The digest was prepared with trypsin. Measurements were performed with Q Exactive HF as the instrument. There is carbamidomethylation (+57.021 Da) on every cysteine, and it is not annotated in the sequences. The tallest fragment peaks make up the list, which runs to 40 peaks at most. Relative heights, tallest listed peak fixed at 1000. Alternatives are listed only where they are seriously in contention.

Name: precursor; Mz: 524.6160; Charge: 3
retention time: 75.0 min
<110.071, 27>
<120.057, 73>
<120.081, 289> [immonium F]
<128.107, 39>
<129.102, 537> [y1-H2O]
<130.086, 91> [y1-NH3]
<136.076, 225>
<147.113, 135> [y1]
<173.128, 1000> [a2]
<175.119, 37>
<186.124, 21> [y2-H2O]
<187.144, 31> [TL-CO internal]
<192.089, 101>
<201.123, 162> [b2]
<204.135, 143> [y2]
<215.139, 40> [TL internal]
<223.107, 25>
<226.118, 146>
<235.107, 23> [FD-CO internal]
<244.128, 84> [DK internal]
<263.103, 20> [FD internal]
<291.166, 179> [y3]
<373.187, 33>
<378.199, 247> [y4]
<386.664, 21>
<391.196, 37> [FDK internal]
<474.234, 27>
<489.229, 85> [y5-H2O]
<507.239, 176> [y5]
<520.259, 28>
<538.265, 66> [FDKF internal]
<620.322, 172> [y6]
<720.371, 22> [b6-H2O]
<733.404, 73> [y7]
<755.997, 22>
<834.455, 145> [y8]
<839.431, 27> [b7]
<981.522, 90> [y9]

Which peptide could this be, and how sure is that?
SLFDKFTLLESSGK
Match probability: 0.99

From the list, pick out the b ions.
b2 and b7.

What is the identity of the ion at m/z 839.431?
m/z 839.431 corresponds to b7, i.e. the first 7 residues (SLFDKFT), charge 1+.

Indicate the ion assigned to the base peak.
The peak at m/z 173.128 is assigned to a2, which represents the first 2 residues (SL), charge 1+, minus CO.